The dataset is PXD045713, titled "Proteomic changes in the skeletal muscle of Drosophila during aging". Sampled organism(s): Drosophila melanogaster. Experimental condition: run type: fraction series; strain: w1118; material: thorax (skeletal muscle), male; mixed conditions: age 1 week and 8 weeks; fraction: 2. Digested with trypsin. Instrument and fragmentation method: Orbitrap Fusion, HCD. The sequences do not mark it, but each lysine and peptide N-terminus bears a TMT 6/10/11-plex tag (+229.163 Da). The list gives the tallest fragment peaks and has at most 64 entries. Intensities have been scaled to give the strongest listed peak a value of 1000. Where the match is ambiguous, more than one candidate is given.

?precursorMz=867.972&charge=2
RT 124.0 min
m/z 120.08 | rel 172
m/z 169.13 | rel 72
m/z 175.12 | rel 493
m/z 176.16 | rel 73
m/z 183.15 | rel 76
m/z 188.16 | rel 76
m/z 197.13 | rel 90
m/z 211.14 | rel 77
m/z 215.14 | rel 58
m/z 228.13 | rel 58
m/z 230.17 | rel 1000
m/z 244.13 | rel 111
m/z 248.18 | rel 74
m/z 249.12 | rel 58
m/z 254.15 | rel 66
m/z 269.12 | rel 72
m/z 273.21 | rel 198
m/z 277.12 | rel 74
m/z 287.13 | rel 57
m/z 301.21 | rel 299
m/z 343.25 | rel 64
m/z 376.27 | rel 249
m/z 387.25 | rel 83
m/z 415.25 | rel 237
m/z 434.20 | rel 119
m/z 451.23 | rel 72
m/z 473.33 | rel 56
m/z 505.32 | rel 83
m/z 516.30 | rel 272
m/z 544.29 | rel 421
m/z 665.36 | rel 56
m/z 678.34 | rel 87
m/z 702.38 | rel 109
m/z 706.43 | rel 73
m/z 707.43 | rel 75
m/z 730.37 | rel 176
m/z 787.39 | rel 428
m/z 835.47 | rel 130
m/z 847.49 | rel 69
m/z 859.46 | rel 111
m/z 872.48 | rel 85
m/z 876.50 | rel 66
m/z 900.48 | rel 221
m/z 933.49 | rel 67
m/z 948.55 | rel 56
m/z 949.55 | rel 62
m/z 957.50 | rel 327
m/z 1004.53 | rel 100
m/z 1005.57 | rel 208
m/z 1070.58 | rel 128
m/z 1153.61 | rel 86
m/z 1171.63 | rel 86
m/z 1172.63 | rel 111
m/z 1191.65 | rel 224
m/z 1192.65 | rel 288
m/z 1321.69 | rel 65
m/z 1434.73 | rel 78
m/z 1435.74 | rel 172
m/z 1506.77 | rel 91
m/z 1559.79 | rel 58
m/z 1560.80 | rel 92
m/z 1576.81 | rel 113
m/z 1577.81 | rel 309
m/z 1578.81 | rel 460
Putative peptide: ANEWGLGLTLFER
How sure: almost certain
PTMs: only the fixed ones | Molecular formula: C77[13C]4H124N19[15N]O22 | Calculated mass: 1733.9304 Da | Intensity explained: 69% | Cleavages seen: 11 of 12 | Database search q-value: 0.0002 | Precursor neutral mass: 1733.929 Da
Peaks accounted for: {"immonium F": 120.08, "y1": 175.12, "LT-H2O internal": 197.13, "LT internal": 215.14, "GLG internal": 228.13, "intact tag": 230.17, "FE-CO internal": 249.12, "a1": 273.21, "FE internal": 277.12, "y2-NH3": 287.13, "b1": 301.21, "a2": 387.25, "b2": 415.25, "y3-NH3": 434.20, "y3": 451.23, "a3": 516.30, "b3": 544.29, "y5": 665.36, "a4": 702.38, "b4": 730.37, "b5": 787.39, "y7": 835.47, "precursor-NH3^2": 859.46, "a6": 872.48, "b6": 900.48, "y8": 948.55, "y8 13C": 949.55, "b7": 957.50, "y9": 1005.57, "b8": 1070.58, "b9-H2O": 1153.61, "b9": 1171.63, "b9 13C": 1172.63, "y10": 1191.65, "y10 13C": 1192.65, "y12": 1434.73}